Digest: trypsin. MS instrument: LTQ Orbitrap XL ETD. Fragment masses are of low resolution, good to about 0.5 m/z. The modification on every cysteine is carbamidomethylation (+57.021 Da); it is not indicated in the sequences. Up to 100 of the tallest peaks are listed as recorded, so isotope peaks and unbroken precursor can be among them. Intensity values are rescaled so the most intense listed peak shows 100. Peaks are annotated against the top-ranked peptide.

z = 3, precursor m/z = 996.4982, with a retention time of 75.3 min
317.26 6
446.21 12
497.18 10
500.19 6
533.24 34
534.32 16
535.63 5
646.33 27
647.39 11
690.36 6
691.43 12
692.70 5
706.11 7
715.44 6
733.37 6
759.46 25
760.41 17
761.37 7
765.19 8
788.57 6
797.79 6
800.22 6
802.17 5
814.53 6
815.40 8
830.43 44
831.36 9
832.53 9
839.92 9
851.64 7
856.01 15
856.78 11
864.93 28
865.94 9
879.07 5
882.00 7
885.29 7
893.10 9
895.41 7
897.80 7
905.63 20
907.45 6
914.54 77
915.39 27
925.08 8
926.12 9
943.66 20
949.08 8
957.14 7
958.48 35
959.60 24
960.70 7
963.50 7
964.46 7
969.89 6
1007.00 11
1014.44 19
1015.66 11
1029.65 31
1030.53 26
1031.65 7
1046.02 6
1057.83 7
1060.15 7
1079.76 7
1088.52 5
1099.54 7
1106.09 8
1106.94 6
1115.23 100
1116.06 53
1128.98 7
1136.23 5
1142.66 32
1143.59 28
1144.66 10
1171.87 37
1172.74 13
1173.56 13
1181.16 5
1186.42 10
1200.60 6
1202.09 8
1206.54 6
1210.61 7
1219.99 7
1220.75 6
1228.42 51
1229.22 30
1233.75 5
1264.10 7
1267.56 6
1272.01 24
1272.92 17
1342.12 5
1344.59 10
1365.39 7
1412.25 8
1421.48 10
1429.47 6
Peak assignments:
ion	m/z
b23++	1115.23
b19-H2O++	914.54
b25++	1228.42
y8	830.43
b24++	1171.87
y9	958.48
y5	533.24
y11	1142.66
y10	1029.65
y11 13C	1143.59
y6	646.33
y10 13C	1030.53
y7	759.46
y9 13C	959.60
b26++	1272.01
b10	1014.44
y4	446.21
y6 13C	647.39
b14	1344.59
b29++ or y29-NH3++	1421.48
b5-H2O	497.18
b12	1186.42
y8 13C	831.36
y24++	1202.09
b8	815.40
b29-H2O++	1412.25
b23-H2O++	1106.09
y3	317.26
ID: EVASQANDQAGDGTTTAT[+27.9949]VLAQAIISEGLK
Estimated confidence: 0.25
Close rivals: EVASQANDQAGDGTTT[+27.9949]ATVLAQAIISEGLK (0.25); EVASQANDQAGDGTT[+27.9949]TATVLAQAIISEGLK (0.25); EVASQANDQAGDGT[+27.9949]TTATVLAQAIISEGLK (0.15)
Observed mass: 2986.473 Da